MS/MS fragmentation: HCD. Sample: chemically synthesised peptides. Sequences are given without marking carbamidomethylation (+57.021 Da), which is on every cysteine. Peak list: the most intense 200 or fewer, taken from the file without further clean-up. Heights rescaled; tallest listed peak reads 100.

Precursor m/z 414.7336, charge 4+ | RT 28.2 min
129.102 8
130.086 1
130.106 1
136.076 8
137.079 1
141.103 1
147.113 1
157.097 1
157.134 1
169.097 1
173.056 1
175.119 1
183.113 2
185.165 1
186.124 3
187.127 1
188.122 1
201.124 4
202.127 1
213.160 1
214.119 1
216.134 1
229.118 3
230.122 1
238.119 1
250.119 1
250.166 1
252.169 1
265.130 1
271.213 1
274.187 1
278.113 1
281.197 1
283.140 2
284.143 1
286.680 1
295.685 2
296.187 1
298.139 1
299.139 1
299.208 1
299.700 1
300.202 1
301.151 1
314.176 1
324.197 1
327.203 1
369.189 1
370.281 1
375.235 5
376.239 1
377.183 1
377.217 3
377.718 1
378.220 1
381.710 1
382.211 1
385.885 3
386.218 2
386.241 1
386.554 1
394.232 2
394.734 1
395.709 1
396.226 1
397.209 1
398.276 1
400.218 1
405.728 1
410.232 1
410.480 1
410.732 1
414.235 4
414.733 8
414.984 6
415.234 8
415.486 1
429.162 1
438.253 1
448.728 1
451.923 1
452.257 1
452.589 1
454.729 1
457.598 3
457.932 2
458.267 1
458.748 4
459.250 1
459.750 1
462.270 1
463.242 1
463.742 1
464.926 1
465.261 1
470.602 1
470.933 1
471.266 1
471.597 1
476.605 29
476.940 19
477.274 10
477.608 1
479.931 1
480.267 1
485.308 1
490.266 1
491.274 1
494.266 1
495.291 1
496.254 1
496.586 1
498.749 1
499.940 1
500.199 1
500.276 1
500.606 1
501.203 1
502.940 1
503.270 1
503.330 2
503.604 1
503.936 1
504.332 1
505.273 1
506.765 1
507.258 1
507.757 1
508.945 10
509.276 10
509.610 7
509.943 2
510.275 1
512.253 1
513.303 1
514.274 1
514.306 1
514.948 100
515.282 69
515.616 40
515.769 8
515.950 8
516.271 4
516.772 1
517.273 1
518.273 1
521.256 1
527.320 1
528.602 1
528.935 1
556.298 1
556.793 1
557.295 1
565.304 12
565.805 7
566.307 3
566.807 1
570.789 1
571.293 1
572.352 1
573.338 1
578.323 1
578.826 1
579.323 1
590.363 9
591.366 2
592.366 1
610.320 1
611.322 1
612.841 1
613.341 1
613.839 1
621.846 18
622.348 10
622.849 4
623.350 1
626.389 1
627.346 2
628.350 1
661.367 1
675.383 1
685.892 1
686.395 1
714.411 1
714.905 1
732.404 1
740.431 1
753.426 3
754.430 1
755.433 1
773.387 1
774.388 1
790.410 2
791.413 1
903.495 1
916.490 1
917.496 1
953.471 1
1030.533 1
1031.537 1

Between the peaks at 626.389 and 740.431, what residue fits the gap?
Gap: 114.042 | Match: asparagine (N) | Residue mass: 114.043

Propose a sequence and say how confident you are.
LDGKIVNYYSKTVR - near certain

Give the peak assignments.
Y immonium: 136.076
Y immonium isotope: 137.079
DG internal: 173.056
y1: 175.119
IV-CO internal: 185.165
GK internal: 186.124
GK internal isotope: 187.127
y3 2+: 188.122
a2: 201.124
a2 isotope: 202.127
IV internal: 213.160
VN internal: 214.119
SK internal: 216.134
b2: 229.118
b2 isotope: 230.122
NY-CO internal: 250.119
y4 2+: 252.169
y2: 274.187
NY internal: 278.113
y5-H2O 2+: 286.680
y5 2+: 295.685
y5 2+ isotope: 296.187
GKI internal: 299.208
DGK internal: 301.151
IVN internal: 327.203
y3: 375.235
y3 isotope: 376.239
VNY internal: 377.183
y6 2+: 377.217
y6 2+ isotope: 377.718
y6 2+ 2nd isotope: 378.220
b4-H2O: 396.226
b4-NH3: 397.209
GKIV internal: 398.276
precursor-H2O 4+: 410.232
precursor-NH3 4+: 410.480
precursor-NH3 4+ isotope: 410.732
DGKI internal: 414.235
precursor 4+: 414.733
precursor 4+ isotope: 414.984
precursor 4+ 2nd isotope: 415.234
precursor 4+ 3rd isotope: 415.486
y11 3+: 457.598
y11 3+ isotope: 457.932
y11 3+ 2nd isotope: 458.267
y7 2+: 458.748
y7 2+ isotope: 459.250
y7 2+ 2nd isotope: 459.750
y12 3+: 476.605
y12 3+ isotope: 476.940
y12 3+ 2nd isotope: 477.274
y12 3+ 3rd isotope: 477.608
IVNY internal: 490.266
y4: 503.330
y4 isotope: 504.332
y8-H2O 2+: 506.765
y8-NH3 2+: 507.258
y8-NH3 2+ isotope: 507.757
y13 3+: 514.948
y13 3+ isotope: 515.282
y13 3+ 2nd isotope: 515.616
y8 2+: 515.769
y13 3+ 3rd isotope: 515.950
y8 2+ isotope: 516.271
y8 2+ 2nd isotope: 516.772
y8 2+ 3rd isotope: 517.273
b5: 527.320
y9-H2O 2+: 556.298
y9-NH3 2+: 556.793
y9-NH3 2+ isotope: 557.295
y9 2+: 565.304
y9 2+ isotope: 565.805
y9 2+ 2nd isotope: 566.307
y9 2+ 3rd isotope: 566.807
y5-H2O: 572.352
y5-NH3: 573.338
y5: 590.363
y5 isotope: 591.366
y5 2nd isotope: 592.366
y10-H2O 2+: 612.841
y10-H2O 2+ isotope: 613.341
y10-H2O 2+ 2nd isotope: 613.839
y10 2+: 621.846
y10 2+ isotope: 622.348
y10 2+ 2nd isotope: 622.849
y10 2+ 3rd isotope: 623.350
b6: 626.389
y11 2+: 685.892
y11 2+ isotope: 686.395
y12 2+: 714.411
b13-H2O 2+: 732.404
b7: 740.431
y6: 753.426
y6 isotope: 754.430
y6 2nd isotope: 755.433
b8: 903.495
y7: 916.490
y7 isotope: 917.496
y8: 1030.533
y8 isotope: 1031.537

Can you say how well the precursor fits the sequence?
The deviation from the calculated m/z of 414.7333 is +0.6 ppm.